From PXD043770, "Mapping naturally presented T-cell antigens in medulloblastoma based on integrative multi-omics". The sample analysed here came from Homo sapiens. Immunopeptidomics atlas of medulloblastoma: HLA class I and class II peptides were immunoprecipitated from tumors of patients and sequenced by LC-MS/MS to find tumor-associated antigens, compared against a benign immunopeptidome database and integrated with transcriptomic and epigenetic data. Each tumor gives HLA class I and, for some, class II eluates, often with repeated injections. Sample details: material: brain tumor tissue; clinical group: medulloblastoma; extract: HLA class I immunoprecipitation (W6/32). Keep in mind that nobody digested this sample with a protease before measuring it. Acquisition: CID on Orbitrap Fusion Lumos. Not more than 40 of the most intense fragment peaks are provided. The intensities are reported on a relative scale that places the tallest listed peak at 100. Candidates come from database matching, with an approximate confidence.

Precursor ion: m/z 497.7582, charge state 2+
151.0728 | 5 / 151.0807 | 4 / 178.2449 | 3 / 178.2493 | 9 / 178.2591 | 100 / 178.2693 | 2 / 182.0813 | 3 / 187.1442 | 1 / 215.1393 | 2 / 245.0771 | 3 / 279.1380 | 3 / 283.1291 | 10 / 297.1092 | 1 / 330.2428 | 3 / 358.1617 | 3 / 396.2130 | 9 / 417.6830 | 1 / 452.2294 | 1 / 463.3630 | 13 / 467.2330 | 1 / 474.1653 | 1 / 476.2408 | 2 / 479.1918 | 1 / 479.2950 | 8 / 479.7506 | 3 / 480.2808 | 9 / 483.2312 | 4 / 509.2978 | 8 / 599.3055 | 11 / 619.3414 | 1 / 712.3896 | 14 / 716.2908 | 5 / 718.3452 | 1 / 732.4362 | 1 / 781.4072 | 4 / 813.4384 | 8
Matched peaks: 182.0813 is y1 +Y, 283.1291 is y2 +T, 396.2130 is y3 +L, 509.2978 is y4 +L, 245.0771 is b2 +DE, 358.1617 is b3 +L, 599.3055 is b5 +QL, 712.3896 is b6 +L, 813.4384 is b7 +T, 619.3414 is y5-H2O, 732.4362 is y6-H2O
Interpretation: DELQLLTY
Match confidence: 0.75
Lower-ranked matches: DELQILTY - 0.25
I/L variants: identical fragment masses.